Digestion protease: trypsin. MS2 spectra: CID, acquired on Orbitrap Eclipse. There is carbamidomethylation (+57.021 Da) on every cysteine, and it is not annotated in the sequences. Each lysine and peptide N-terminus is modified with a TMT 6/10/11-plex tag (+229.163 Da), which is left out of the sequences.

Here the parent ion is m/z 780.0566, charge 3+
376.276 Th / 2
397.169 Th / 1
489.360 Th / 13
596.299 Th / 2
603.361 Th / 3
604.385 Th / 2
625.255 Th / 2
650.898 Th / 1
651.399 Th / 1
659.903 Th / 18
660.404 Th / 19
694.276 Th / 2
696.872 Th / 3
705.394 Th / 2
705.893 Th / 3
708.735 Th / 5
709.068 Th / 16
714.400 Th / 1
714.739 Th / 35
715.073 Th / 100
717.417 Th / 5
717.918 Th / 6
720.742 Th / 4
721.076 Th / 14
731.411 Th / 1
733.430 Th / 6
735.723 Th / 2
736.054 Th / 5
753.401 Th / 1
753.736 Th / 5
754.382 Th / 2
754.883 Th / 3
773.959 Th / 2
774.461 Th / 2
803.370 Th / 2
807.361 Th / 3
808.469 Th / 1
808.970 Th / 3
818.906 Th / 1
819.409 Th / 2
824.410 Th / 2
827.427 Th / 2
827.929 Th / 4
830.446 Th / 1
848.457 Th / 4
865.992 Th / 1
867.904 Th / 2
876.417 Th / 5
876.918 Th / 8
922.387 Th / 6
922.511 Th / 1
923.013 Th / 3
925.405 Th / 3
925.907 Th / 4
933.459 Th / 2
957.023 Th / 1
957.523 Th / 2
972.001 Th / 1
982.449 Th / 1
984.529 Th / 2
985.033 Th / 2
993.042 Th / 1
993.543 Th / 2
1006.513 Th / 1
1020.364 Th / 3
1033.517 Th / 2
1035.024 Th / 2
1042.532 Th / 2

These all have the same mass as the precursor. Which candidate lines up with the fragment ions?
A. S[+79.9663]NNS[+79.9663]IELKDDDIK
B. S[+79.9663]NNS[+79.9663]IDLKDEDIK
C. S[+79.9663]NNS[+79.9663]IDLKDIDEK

Choose B, S[+79.9663]NNS[+79.9663]IDLKDEDIK.

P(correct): 0.99
Explained peaks:
ion	m/z
y7^2+ iso1	660.404
y7^2+	659.903
y2	489.360
b11-H3PO4^2+ iso1	876.918
y4	733.430
y8^2+ iso1	717.918
b6-H3PO4	922.387
b11-H3PO4^2+	876.417
y8^2+	717.417
b11^2+ iso1	925.907
y5	848.457
b8-H3PO4^2+	696.872
b6	1020.364
b9-H3PO4^2+ iso1	754.883
b5-H3PO4	807.361
b11^2+	925.405
y6^2+	603.361
b4-H3PO4	694.276
y1	376.276
b9-H3PO4^2+	754.382
y3	604.385
y9^2+ iso1	774.461
b9^2+	803.370
y9^2+	773.959
b3	625.255
b10-H3PO4^2+ iso1	819.409
y12-H3PO4^2+	922.511
y10-H3PO4^2+	808.469
b10-H3PO4^2+	818.906
b1	397.169
y5-H2O	830.446
y7-H2O^2+ iso1	651.399
y7-H2O^2+	650.898